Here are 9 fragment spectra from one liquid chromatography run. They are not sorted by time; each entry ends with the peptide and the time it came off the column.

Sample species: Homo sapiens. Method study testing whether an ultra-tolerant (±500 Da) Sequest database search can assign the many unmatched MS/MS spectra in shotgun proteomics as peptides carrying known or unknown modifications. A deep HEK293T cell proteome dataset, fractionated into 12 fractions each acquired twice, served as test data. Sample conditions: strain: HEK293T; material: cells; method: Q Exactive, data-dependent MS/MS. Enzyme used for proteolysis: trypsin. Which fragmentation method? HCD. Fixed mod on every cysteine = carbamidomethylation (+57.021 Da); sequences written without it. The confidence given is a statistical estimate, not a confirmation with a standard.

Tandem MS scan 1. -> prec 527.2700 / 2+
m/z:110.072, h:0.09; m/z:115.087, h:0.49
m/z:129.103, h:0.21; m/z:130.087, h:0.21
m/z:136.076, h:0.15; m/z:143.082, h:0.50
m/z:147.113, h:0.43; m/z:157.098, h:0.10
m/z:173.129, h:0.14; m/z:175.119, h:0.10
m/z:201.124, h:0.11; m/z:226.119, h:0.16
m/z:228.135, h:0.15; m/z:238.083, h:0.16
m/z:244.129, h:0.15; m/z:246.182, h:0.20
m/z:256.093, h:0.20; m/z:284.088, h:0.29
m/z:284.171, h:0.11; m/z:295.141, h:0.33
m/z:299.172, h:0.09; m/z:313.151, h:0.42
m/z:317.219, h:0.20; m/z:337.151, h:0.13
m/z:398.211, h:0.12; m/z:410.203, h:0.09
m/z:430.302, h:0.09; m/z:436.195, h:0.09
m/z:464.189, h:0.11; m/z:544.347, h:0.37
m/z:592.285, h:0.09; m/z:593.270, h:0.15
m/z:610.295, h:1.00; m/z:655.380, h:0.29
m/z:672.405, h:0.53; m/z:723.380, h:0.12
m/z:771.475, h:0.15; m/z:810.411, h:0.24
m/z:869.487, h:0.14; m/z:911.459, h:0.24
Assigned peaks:
y1+ +K 147.113
y2+ +H 284.171
y3+ +N 398.211
y5+ +PD 610.295
y6+ +L 723.380
y7+ +S 810.411
y8+ +T 911.459
b1+ +[Carbamyl]-V 143.082
b2+ +T 244.129
y1-H2O+ 129.103
y1-NH3+ 130.087
y5-H2O+ 592.285
y5-NH3+ 593.270
b2-H2O+ 226.119
b3-H2O+ 313.151
a1+ 115.087
internal SL-CO 173.129
internal SL 201.124
internal PDNH 464.189
imm H 110.072
Peptide call: [Carbamyl]-VTSLPDNHK - 99%
Eluted at 62.6 min

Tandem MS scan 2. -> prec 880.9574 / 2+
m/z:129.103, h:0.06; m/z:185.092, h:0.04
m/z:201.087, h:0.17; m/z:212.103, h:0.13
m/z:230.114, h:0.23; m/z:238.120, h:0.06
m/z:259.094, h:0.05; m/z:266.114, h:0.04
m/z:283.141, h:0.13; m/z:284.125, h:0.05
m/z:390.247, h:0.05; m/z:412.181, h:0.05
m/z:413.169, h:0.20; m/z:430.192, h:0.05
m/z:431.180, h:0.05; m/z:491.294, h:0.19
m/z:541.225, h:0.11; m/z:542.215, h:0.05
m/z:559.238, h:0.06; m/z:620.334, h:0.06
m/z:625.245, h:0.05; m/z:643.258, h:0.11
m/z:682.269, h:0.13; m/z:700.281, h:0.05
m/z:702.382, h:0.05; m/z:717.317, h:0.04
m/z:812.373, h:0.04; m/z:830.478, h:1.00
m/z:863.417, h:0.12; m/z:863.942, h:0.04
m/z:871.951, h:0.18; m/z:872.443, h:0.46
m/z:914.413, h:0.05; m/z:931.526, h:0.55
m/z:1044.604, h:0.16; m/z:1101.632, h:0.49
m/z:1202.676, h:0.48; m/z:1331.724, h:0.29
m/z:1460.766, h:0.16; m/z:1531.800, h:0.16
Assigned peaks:
y3+ +SRK 390.247
y4+ +T 491.294
y5+ +E 620.334
y7+ +PL 830.478
y8+ +T 931.526
y9+ +L 1044.604
y10+ +G 1101.632
y11+ +T 1202.676
y12+ +E 1331.724
y13+ +E 1460.766
y14+ +A 1531.800
b2+ +QT 230.114
b4+ +AE 430.192
b5+ +E 559.238
b7+ +TG 717.317
y1-H2O+ 129.103
b2-H2O+ 212.103
b3-H2O+ 283.141
b3-NH3+ 284.125
b4-H2O+ 412.181
b4-NH3+ 413.169
b5-H2O+ 541.225
b5-NH3+ 542.215
b6-NH3+ 643.258
b7-NH3+ 700.281
b8-H2O+ 812.373
b9-NH3+ 914.413
parent-H2O++ 871.951
parent-NH3++ 872.443
internal AE 201.087
internal EE 259.094
internal TAEE 431.180
Peptide call: QTAEETGLTPLETSRK - 99%
Eluted at 78.8 min

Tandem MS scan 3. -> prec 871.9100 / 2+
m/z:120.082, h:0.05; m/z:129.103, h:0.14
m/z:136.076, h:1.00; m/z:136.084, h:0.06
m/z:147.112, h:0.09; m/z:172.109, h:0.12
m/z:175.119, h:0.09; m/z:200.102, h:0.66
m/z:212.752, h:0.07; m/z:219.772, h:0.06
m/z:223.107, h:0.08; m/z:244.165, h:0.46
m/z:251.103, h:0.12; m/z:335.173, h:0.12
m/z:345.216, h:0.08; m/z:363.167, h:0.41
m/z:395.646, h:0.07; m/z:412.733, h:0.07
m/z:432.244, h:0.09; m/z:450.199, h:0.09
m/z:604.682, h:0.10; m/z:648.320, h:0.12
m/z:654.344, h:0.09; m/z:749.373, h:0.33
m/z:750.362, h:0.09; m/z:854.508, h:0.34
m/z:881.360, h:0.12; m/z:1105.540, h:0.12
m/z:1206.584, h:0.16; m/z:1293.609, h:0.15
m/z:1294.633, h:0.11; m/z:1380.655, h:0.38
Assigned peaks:
y1+ +K 147.112
y2+ +P 244.165
y3+ +T 345.216
y4+ +S 432.244
y6+ +TD 648.320
y7+ +T 749.373
y10+ +NEL 1105.540
y11+ +T 1206.584
y12+ +S 1293.609
y13+ +S 1380.655
b2+ +[Carbamyl]-GV 200.102
b3+ +Y 363.167
b4+ +S 450.199
b8+ 881.360
y1-H2O+ 129.103
a2+ 172.109
a3+ 335.173
internal YS-CO 223.107
internal YS 251.103
imm Y 136.076
Peptide call: [Carbamyl]-GVYSSTNELTTDSTPK - 99%
Eluted at 110.1 min

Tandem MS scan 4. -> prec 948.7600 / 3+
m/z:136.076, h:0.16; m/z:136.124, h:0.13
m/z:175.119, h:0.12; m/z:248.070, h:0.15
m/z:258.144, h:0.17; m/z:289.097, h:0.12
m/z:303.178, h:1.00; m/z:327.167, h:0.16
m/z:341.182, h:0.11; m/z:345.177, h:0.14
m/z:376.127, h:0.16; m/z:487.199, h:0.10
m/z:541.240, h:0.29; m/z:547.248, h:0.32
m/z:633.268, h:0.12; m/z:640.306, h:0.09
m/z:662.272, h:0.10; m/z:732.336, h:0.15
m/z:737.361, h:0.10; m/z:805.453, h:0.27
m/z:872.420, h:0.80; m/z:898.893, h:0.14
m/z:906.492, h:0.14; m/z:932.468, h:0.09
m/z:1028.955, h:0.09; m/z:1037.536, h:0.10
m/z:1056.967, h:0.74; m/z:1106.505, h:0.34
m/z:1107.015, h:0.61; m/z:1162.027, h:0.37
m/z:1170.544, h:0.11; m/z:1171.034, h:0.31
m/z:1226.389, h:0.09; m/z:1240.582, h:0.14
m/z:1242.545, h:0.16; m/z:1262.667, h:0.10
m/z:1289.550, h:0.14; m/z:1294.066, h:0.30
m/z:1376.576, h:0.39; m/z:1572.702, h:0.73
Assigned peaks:
y1+ +R 175.119
y2+ +Q 303.178
y4+ +ED 547.248
y5+ +D 662.272
y7+ +PI 872.420
y10+ +CQE 1289.550
y11+ +S 1376.576
y13+ +PV 1572.702
y15++ +SH 898.893
y19++ 1056.967
y20++ +V 1106.505
y21++ +Q 1170.544
y23++ +SC 1294.066
b3+ +SGL 258.144
b4+ +S 345.177
b6+ +CQ 633.268
b7+ +V 732.336
y21-NH3++ 1162.027
b4-H2O+ 327.167
b5-H2O+ 487.199
internal SC 248.070
internal CQ 289.097
internal SCQ 376.127
y20++ isotope 1107.015
Peptide call: SGLSCQVGSATSHPVSCQEPIDEDQR - 99%
Eluted at 90.0 min

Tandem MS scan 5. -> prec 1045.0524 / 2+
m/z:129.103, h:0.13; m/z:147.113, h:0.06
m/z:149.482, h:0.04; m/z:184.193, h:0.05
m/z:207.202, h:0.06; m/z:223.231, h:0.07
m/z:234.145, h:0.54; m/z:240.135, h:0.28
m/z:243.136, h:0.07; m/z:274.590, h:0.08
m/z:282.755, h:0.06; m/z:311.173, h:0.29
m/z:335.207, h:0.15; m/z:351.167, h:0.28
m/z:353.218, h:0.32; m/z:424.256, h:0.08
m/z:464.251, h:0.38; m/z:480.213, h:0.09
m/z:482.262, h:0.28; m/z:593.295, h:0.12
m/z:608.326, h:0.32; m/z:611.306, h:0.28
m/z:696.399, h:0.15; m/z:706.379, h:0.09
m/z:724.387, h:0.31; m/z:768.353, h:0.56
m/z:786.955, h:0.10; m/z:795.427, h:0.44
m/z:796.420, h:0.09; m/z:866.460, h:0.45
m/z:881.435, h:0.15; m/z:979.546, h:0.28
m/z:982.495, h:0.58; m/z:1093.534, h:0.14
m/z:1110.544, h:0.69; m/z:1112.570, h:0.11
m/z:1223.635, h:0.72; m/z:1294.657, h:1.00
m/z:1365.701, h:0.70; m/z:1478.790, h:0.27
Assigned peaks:
y1+ +K 147.113
y2+ +S 234.145
y6+ 608.326
y7+ +C 768.353
y8+ +L 881.435
y9+ +T 982.495
y10+ +Q 1110.544
y11+ +L 1223.635
y12+ +A 1294.657
y13+ +A 1365.701
y14+ +L 1478.790
b2+ +[Gln->pyro-Glu]-QK 240.135
b3+ +L 353.218
b4+ +E 482.262
b5+ +E 611.306
b6+ +L 724.387
b7+ +A 795.427
b8+ +A 866.460
b9+ +L 979.546
y1-H2O+ 129.103
y10-NH3+ 1093.534
b3-H2O+ 335.207
b4-H2O+ 464.251
b5-H2O+ 593.295
b6-H2O+ 706.379
internal LE 243.136
Peptide call: [Gln->pyro-Glu]-QKLEELAALQTLCSSSISK - 99%
Eluted at 204.3 min

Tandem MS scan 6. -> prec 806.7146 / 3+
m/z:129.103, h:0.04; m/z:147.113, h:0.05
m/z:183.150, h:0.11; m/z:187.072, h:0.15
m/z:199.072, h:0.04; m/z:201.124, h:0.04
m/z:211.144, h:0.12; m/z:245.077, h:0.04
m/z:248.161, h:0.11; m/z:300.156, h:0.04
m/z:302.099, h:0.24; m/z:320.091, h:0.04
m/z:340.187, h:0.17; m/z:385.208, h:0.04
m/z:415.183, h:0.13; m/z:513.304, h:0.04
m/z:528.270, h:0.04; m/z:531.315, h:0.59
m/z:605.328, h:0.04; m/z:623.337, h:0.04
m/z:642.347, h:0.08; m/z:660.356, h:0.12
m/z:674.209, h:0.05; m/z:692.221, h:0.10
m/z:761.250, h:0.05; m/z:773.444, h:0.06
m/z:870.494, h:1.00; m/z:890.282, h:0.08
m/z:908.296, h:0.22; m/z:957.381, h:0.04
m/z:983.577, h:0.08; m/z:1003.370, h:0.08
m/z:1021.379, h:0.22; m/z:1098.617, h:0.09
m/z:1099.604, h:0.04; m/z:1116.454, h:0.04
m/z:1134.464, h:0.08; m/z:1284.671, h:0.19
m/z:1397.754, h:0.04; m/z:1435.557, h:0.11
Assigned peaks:
y1+ +K 147.113
y2+ +T 248.161
y5+ +PSV 531.315
y6+ +E 660.356
y7+ +L 773.444
y8+ +P 870.494
y9+ +L 983.577
y12+ +GED 1284.671
y13+ +L 1397.754
b3+ +M[Oxidation]GD 320.091
b7+ 692.221
b9+ +SE 908.296
b10+ +L 1021.379
b11+ +L 1134.464
b14+ +GED 1435.557
y1-H2O+ 129.103
y5-H2O+ 513.304
y6-H2O+ 642.347
y11-H2O++ 605.328
b7-H2O+ 674.209
b9-H2O+ 890.282
b10-CH4SO+ 957.381
b10-H2O+ 1003.370
b11-H2O+ 1116.454
internal LP-CO 183.150
internal EG 187.072
internal VT 201.124
internal LP 211.144
internal DE 245.077
internal LGE 300.156
internal GDE 302.099
internal PLE 340.187
internal PSVT 385.208
internal LGED 415.183
internal PLEPSV 623.337
Peptide call: M[Oxidation]GDEGGESELLGEDLPLEPSVTK - 99%
Eluted at 188.1 min

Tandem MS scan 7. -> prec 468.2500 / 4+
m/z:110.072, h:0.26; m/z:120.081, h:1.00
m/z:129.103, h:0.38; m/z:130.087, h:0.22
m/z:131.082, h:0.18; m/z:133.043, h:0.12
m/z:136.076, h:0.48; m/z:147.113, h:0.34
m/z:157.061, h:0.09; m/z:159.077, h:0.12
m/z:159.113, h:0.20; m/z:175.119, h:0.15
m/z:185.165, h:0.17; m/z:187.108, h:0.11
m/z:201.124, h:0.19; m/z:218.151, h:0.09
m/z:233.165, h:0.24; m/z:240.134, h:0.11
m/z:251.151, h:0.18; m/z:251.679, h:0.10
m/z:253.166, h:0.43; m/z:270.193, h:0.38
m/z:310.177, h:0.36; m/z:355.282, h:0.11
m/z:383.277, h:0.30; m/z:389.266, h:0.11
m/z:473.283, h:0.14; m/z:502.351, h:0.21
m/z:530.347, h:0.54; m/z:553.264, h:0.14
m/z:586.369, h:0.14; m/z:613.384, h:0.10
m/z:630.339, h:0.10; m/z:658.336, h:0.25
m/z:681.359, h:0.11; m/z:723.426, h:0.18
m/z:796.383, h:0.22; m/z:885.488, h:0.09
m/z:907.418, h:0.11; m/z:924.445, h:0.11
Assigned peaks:
y1+ +K 147.113
y2+ +Y 310.177
y4+ +NE 553.264
y5+ +K 681.359
y6+ +D 796.383
y7+ +Q 924.445
b2+ +IR 270.193
b3+ +L 383.277
b4+ +F 530.347
y1-H2O+ 129.103
y1-NH3+ 130.087
y7-NH3+ 907.418
b2-NH3+ 253.166
b5-H2O+ 613.384
a3+ 355.282
a4+ 502.351
imm F 120.081
imm Y 136.076
Peptide call: IRLFTSDLQDKNEYK - 99%
Eluted at 119.0 min

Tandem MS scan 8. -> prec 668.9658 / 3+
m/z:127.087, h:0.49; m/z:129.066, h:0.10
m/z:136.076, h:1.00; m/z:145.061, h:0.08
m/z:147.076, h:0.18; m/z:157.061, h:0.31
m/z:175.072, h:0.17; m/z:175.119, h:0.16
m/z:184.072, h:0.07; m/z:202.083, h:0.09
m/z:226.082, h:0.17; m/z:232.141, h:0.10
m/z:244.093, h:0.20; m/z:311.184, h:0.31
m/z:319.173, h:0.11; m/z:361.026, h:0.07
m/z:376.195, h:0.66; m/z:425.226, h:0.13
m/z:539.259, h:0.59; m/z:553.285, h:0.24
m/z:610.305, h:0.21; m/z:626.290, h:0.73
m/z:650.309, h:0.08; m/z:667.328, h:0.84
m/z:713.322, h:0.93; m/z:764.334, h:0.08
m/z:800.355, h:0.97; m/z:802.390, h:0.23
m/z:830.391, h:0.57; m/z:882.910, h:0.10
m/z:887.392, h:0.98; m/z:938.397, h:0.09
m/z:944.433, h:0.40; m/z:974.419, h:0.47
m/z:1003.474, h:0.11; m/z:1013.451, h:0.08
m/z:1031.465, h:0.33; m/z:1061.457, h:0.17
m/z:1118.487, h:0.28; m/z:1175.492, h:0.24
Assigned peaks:
y1+ +R 175.119
y2+ +G 232.141
y3+ +S 319.173
y4+ +G 376.195
y5+ +Y 539.259
y6+ +S 626.290
y7+ +S 713.322
y8+ +S 800.355
y9+ +S 887.392
y10+ +S 974.419
y11+ +S 1061.457
b10+ 1031.465
b11+ +S 1118.487
b10-H2O+ 1013.451
internal GS 145.061
internal SS-CO 147.076
internal SS-H2O 157.061
internal SS 175.072
internal GSG-H2O 184.072
internal GSG 202.083
imm Y 136.076
Peptide call: [Carbamyl]-PQNQGGYGVSSSSSSYGSGR - 90%
Eluted at 32.4 min

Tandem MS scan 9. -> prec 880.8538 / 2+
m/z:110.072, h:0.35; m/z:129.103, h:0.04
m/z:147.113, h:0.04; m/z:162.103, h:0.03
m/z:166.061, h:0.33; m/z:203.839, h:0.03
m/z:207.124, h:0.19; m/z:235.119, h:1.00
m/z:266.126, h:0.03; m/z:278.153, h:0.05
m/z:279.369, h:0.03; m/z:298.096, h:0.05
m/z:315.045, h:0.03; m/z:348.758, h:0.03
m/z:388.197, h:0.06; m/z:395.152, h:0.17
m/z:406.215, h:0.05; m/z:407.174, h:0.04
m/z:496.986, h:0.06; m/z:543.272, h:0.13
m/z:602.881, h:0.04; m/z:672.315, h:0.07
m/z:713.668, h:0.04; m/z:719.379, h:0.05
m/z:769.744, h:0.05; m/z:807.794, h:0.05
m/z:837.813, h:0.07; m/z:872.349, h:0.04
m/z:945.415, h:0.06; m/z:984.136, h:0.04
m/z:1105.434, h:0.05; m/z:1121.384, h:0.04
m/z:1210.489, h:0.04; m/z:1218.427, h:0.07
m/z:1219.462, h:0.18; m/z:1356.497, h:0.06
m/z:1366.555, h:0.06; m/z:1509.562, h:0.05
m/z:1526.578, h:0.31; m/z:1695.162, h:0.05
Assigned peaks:
y1+ +K 147.113
y2+ +M 278.153
y3+ +Q 406.215
y4+ +H 543.272
y5+ +E 672.315
y8+ +GSE 945.415
y9+ +C 1105.434
y10+ +N 1219.462
y11+ +F 1366.555
y12+ +C 1526.578
b2+ +PH 235.119
b3+ +C 395.152
b10+ 1218.427
b13++ +HQM 807.794
y1-H2O+ 129.103
y12-NH3+ 1509.562
a2+ 207.124
parent-NH3++ 872.349
internal HQ 266.126
internal HC 298.096
imm H 110.072
Peptide call: PHCFNCGSEEHQMK - 99%
Eluted at 35.9 min